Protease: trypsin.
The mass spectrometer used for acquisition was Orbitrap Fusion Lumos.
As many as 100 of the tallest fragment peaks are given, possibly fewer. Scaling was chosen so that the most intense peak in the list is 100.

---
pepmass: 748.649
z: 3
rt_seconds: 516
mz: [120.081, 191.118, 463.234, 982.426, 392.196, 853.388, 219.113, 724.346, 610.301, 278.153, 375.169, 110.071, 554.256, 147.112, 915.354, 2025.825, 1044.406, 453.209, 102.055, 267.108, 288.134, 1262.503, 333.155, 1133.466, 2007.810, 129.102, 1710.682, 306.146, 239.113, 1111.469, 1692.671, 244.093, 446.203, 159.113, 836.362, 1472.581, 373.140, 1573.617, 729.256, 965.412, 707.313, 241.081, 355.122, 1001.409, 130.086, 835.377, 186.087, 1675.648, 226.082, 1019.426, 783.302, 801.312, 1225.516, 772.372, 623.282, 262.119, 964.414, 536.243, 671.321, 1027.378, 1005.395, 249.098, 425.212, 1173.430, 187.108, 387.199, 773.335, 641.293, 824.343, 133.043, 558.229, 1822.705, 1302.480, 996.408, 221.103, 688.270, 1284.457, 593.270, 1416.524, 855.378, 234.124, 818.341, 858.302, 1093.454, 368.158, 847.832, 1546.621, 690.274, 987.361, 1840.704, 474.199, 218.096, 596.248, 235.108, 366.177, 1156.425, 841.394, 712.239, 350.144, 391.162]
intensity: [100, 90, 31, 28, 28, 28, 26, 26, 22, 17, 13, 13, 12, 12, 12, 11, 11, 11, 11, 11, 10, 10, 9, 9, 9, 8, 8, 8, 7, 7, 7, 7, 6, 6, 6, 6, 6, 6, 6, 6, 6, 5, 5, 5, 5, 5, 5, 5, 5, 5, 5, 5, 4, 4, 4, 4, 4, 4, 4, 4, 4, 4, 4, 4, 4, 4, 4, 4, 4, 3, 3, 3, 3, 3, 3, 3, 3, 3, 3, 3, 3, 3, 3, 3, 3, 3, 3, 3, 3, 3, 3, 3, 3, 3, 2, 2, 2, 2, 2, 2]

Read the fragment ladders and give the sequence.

A neutral mass of 2242.925 Da follows from the precursor at m/z 748.649 with charge 3+.

y-ion series, C-terminus onward, starting at 19.018 (water plus a proton):
y1 147.112: +128.094 = K
y2 278.153: +131.041 = M
y3 392.196: +114.043 = N
y4 463.234: +71.038 = A
y5 610.301: +147.067 = F
y6 724.346: +114.045 = N
y7 853.388: +129.042 = E
y8 982.426: +129.038 = E
y9 1111.469: +129.043 = E
y10 1225.516: +114.047 = N
y12 1472.581: +247.065 = a gap that fits C(+57.02) + S (order open)
y13 1573.617: +101.036 = T
y14 1710.682: +137.065 = H
y 2025.825: +315.143 = an open gap
Subtract the last y ion from the whole peptide (MH+): 218.11 = a gap that fits A + F (order open)

We read the b series from the N-terminus, starting from a proton (1.007):
b2 219.113: +218.106 = a gap that fits A + F (order open)
b3 306.146: +87.033 = S
b 671.321: +365.175 = an open gap
b 772.372: +101.051 = T
b 1019.426: +247.054 = a gap that fits C(+57.02) + S (order open)
b 1133.466: +114.040 = N
b 1262.503: +129.037 = E

The complement of y 1710.682 lies 228.11 from b 306.146: a gap that fits D + L/I, or E + V, or M + P (order open)

The steps fix [218.106]S[228.11]HT[247.054]NEEENFANMK, where a mass stands for residues that they leave open.

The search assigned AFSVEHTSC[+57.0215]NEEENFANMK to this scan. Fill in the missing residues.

AF weighs 218.106, for the gap of 218.106.
VE weighs 228.111, for the gap of 228.11.
SC[+57.0215] weighs 247.063, for the gap of 247.054.
Its calculated mass is 2242.926 Da, and the precursor gives 2242.925.

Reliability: 99%
Peak annotations: 147.112 (y1), 278.153 (y2), 392.196 (y3), 463.234 (y4), 610.301 (y5), 724.346 (y6), 853.388 (y7), 982.426 (y8), 1111.469 (y9), 1225.516 (y10), 1472.581 (y12), 1573.617 (y13), 1710.682 (y14), 2025.825 (y17), 219.113 (b2), 306.146 (b3), 671.321 (b6), 772.372 (b7), 1019.426 (b9), 1133.466 (b10), 1262.503 (b11), 129.102 (y1-H2O), 130.086 (y1-NH3), 375.169 (y3-NH3), 446.203 (y4-NH3), 593.270 (y5-NH3), 707.313 (y6-NH3), 835.377 (y7-H2O), 836.362 (y7-NH3), 964.414 (y8-H2O), 965.412 (y8-NH3), 1093.454 (y9-H2O), 1692.671 (y14-H2O), 1822.705 (y15-NH3), 2007.810 (y17-H2O), 288.134 (b3-H2O), 387.199 (b4-H2O), 841.394 (b8-H2O), 1001.409 (b9-H2O), 558.229 (b10-H2O^2), 191.118 (a2), 159.113 (SV-CO internal), 186.087 (AN internal), 187.108 (SV internal), 221.103 (HT-H2O internal), 226.082 (NE-H2O internal), 234.124 (NF-CO internal), 235.108 (FS internal), 239.113 (HT internal), 244.093 (NE internal), 249.098 (EH-H2O internal), 262.119 (NF internal), 267.108 (EH internal), 333.155 (NFA internal), 350.144 (EHT-H2O internal), 366.177 (VEH internal), 368.158 (EHT internal), 391.162 (ENF internal), 453.209 (SVEH internal), 102.055 (immonium E), 110.071 (immonium H), 120.081 (immonium F), 133.043 (immonium C(cam))